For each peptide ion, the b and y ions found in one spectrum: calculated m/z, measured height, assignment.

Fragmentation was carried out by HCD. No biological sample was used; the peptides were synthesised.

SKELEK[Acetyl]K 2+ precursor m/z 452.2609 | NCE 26
147.113   0.090 [y1]
216.134   0.350 [b2]
317.218   0.280 [y2]
345.177   0.140 [b3]
408.745   0.190 [y6(2+)]
446.261   0.140 [y3]
458.261   0.040 [b4]
559.345   0.330 [y4]
587.304   0.060 [b5]
688.388   1.000 [y5]
757.409   0.050 [b6]

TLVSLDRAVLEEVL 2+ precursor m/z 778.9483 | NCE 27
132.102   0.200 [y1]
215.139   0.280 [b2]
231.170   0.360 [y2]
314.207   0.160 [b3]
478.282   0.120 [b9(2+)]
534.824   0.120 [b10(2+)]
599.346   0.320 [b11(2+)]
602.340   0.120 [y5]
663.867   0.360 [b12(2+)]
856.489   0.080 [b8]
955.557   1.000 [b9]
1043.573   0.080 [y9]
1068.641   0.480 [b10]
1197.684   0.440 [b11]
1243.689   0.120 [y11]
1326.726   0.800 [b12]
1342.758   0.040 [y12]
1425.795   0.080 [b13]

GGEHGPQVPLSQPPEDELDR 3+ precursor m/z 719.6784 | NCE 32
175.119   0.020 [y1]
332.146   0.010 [b7(2+)]
381.680   0.020 [b8(2+)]
430.206   0.200 [b9(2+)]
437.201   0.150 [y7(2+)]
438.173   0.020 [b5]
485.727   1.000 [y8(2+)]
530.265   0.060 [b11(2+)]
532.273   0.050 [y4]
594.294   0.050 [b12(2+)]
647.299   0.050 [y5]
663.284   0.090 [b7]
698.341   0.070 [y12(2+)]
762.353   0.630 [b8]
776.342   0.040 [y6]
873.395   0.310 [y7]
970.448   0.980 [y8]
972.490   0.170 [b10]
1059.522   0.020 [b11]
1098.506   0.020 [y9]
1185.538   0.070 [y10]
1187.580   0.180 [b12]

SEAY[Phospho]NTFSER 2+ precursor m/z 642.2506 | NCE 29
175.119   0.120 [y1]
217.082   0.670 [b2]
288.119   0.230 [b3]
304.162   0.100 [y2]
391.194   0.470 [y3]
531.149   0.130 [b4]
534.213   0.470 [y8(2+)]
538.262   0.380 [y4]
598.735   0.040 [y9(2+)]
639.310   0.340 [y5]
645.192   0.050 [b5]
746.239   0.020 [b6]
753.353   0.550 [y6]
996.382   0.520 [y7]
1067.419   1.000 [y8]

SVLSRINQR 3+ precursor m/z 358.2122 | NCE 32
175.119   0.110 [y1]
187.108   0.090 [b2]
303.178   0.020 [y2]
343.706   0.010 [y5(2+)]
387.224   0.200 [b4]
417.220   0.050 [y3]
443.764   1.000 [y7(2+)]
493.299   0.090 [y8(2+)]
530.305   0.070 [y4]

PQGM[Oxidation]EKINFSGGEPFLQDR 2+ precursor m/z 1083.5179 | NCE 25
175.119   0.333 [y1]
775.410   0.667 [y6]
970.962   1.000 [y17(2+)]
1105.527   0.667 [y10]
1366.639   1.000 [y12]
1391.626   0.333 [b13]
1479.723   0.667 [y13]